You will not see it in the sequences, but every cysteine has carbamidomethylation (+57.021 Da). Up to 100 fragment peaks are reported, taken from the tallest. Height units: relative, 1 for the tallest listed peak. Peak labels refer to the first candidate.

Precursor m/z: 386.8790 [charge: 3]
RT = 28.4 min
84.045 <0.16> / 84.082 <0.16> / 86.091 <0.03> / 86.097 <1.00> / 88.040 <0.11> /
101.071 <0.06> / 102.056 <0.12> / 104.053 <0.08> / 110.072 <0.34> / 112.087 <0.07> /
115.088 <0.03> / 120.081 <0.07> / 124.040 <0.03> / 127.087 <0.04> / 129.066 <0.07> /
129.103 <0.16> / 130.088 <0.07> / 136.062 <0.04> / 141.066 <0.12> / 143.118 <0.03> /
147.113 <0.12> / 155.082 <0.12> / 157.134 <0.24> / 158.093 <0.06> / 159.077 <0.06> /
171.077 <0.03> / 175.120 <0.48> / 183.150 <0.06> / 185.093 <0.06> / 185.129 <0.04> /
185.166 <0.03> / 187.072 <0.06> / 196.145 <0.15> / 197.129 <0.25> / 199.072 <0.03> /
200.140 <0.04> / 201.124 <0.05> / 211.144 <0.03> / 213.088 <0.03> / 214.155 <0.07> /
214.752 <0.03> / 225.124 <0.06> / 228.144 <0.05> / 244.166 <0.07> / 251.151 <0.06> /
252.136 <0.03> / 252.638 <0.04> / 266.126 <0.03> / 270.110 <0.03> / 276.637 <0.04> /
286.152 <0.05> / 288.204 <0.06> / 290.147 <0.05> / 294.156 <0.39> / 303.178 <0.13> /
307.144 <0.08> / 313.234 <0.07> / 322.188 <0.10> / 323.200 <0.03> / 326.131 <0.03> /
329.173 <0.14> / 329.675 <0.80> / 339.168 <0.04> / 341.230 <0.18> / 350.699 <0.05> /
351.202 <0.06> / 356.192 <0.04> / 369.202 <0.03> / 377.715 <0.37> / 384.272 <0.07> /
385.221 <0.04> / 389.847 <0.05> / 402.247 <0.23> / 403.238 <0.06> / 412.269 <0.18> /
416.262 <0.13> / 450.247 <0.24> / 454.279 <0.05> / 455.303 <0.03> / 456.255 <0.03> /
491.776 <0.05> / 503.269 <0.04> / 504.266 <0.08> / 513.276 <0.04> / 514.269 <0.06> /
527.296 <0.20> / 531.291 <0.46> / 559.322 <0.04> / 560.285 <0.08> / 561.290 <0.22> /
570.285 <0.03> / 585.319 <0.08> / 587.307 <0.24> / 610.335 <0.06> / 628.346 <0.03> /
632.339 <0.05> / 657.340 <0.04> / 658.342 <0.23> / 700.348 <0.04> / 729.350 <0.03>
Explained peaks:
m/z 175.120: y1
m/z 288.204: y2
m/z 402.247: y3
m/z 531.291: y4
m/z 632.339: y5
m/z 228.144: b2
m/z 341.230: b3
m/z 412.269: b4
m/z 527.296: b5
m/z 628.346: b6
m/z 158.093: y1-NH3
m/z 385.221: y3-NH3
m/z 513.276: y4-H2O
m/z 514.269: y4-NH3
m/z 729.350: y6-H2O
m/z 610.335: b6-H2O
m/z 313.234: a3
m/z 384.272: a4
m/z 84.045: immonium E-H2O
m/z 86.097: immonium L/I
m/z 88.040: immonium D
m/z 102.056: immonium E
m/z 112.087: immonium R-NH3
Possible identities:
- RALADTENLR (confidence 0.99)
Elemental formula: C47H83N17O17
Monoisotopic mass: 1157.6153 Da
Precursor error: -0.1 ppm
Share of listed intensity explained: 34%
Cleavages seen: 8 of 9
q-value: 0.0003
From protein: GrpE protein homolog 1, mitochondrial (GRPEL1, Q9HAV7)
Location: 80-89
Observed mass: 1157.615 Da
Residues the ladder does not order: R1-A2

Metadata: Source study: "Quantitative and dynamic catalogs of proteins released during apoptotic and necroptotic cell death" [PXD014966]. The sample is from Homo sapiens. Sample conditions: time: 7 h; method: label-free. Protein digestion was performed with trypsin. Fragmentation mode: HCD.